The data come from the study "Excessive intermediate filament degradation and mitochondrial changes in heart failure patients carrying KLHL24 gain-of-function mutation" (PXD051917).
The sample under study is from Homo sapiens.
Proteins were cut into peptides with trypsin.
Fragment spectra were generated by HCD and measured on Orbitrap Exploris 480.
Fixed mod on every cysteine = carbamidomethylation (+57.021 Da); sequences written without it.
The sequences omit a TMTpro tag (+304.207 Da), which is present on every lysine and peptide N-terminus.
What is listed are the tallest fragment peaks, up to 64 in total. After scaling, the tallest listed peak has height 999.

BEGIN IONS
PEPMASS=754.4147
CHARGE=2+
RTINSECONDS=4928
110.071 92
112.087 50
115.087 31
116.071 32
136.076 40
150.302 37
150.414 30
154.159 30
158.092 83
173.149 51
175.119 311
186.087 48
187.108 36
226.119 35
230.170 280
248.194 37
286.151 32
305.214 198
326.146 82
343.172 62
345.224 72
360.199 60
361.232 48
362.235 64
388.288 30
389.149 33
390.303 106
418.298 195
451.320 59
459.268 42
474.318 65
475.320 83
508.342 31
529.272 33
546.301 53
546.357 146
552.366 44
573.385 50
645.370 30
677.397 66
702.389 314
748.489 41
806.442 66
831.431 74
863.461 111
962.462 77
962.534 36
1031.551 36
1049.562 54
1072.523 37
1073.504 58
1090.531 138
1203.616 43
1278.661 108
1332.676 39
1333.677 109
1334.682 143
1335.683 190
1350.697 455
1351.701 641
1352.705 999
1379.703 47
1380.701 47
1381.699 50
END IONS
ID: LQMEGVSVGQR, 99%
Modifications: only the fixed ones
Theoretical neutral mass: 1506.8149 Da
Error: -0.0 ppm
Intensity explained: 36%
Backbone bonds with an ion: 9 of 10
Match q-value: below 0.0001
Organism: Homo sapiens
Precursor neutral mass: 1506.815 Da
Marked peaks: y7 702.389, y1 175.119, tag ion 305.214, b1 418.298, b2 546.357, y10 1090.531, b5 863.461, a1 390.303, y1-NH3 158.092, y8 831.431, b4 806.442, b3 677.397, y3-NH3 343.172, y3 360.199, y10-NH3 1073.504, b7 1049.562, y5 546.301, R-NH3 immonium 112.087, y4 459.268, y10-H2O 1072.523, b7-H2O 1031.551, b6 962.534, y5-NH3 529.272, QME internal 389.149, y2-NH3 286.151, y6 645.370